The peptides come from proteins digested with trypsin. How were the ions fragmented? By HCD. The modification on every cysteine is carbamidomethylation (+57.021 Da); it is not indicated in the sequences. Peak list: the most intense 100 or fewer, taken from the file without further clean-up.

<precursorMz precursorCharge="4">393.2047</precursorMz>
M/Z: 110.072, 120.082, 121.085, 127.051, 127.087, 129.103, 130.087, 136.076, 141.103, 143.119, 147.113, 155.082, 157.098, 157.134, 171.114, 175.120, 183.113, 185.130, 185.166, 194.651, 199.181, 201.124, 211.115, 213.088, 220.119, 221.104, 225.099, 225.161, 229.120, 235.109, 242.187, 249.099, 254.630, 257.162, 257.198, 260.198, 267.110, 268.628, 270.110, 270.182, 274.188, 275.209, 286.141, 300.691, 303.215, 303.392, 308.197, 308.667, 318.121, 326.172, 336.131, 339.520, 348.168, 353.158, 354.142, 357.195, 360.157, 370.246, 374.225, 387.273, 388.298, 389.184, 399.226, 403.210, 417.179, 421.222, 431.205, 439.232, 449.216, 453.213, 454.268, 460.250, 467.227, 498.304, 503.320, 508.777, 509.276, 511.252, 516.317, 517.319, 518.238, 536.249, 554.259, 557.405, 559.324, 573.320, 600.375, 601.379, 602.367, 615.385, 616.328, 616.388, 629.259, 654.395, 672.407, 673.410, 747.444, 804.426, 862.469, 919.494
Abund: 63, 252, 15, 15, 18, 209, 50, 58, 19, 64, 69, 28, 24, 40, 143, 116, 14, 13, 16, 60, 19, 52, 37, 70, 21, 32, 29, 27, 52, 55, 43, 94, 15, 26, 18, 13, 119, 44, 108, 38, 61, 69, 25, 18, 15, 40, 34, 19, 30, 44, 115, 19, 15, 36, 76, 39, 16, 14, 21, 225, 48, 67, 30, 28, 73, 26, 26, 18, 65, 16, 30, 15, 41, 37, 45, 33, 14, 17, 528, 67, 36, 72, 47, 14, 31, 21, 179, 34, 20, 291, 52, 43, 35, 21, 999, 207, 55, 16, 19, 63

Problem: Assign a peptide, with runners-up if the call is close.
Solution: EHSISPGDFPDIKK - confident

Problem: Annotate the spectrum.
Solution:
mz,ion
147.113,y1 +K
275.209,y2 +K
388.298,y3 +I
194.651,y3^2+
503.320,y4 +D
600.375,y5 +P
300.691,y5^2+
747.444,y6 +F
374.225,y6^2+
862.469,y7 +D
919.494,y8 +G
460.250,y8^2+
508.777,y9^2+ +P
339.520,y9^3+
267.110,b2 +EH
354.142,b3 +S
467.227,b4 +I
554.259,b5 +S
129.103,y1-H2O
130.087,y1-NH3
257.198,y2-H2O
249.099,b2-H2O
336.131,b3-H2O
449.216,b4-H2O
536.249,b5-H2O
268.628,b5-H2O^2+
439.232,a4
270.110,internal-PGD
326.172,internal-PDI
360.157,internal-DFP
417.179,internal-PGDF
454.268,internal-PDIK
629.259,internal-PGDFPD
110.072,imm(H)
120.082,imm(F)
121.085,imm(F) isotope
509.276,y9^2+ isotope
601.379,y5 isotope
Another precursor seems to contribute: LGVEIVR, 2+, precursor 393.25. Ions: b2 171.114, y1 175.120, b3 270.182, y2 274.188, y3 387.273, b4 399.226, y4 516.317, y5 615.385, y6 672.407